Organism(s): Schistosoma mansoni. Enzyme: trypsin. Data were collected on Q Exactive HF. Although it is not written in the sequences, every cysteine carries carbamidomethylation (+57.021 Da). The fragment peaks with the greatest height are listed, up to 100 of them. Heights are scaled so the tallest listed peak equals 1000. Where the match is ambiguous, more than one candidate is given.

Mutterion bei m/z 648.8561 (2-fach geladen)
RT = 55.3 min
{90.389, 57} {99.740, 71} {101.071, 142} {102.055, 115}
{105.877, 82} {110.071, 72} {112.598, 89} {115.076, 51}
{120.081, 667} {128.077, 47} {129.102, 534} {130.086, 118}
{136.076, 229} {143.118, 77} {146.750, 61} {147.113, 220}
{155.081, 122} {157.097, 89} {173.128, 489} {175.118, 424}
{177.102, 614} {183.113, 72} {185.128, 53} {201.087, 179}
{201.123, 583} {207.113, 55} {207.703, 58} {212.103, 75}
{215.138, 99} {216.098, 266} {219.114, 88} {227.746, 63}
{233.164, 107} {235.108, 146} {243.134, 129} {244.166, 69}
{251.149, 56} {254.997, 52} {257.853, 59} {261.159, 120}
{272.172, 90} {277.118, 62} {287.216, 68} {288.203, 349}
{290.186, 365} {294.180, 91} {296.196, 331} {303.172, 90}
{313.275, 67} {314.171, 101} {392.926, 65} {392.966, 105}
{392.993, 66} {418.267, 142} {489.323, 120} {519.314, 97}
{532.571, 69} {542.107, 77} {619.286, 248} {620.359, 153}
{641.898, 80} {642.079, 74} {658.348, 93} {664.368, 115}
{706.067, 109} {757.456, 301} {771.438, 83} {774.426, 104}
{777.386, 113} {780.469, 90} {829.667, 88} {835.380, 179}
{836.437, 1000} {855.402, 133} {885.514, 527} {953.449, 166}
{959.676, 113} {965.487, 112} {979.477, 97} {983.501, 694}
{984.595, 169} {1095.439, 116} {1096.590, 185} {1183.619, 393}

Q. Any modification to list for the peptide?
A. No, none.

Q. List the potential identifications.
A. ISLFSETTGTLK [0.99]

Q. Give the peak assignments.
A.
147.113: y1 +K
418.267: y4 +GTL
519.314: y5 +T
620.359: y6 +T
836.437: y8 +SE
983.501: y9 +F
1096.590: y10 +L
1183.619: y11 +S
201.123: b2 +IS
129.102: y1-H2O
130.086: y1-NH3
965.487: y9-H2O
183.113: b2-H2O
296.196: b3-H2O
173.128: a2
102.055: immonium E
120.081: immonium F

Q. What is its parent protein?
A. Putative carboxypeptidase regulatory region-containing (A0A3Q0KNW9), residues 48 to 59.

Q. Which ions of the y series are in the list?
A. y1, y4, y5, y6, y8, y9, y10 and y11.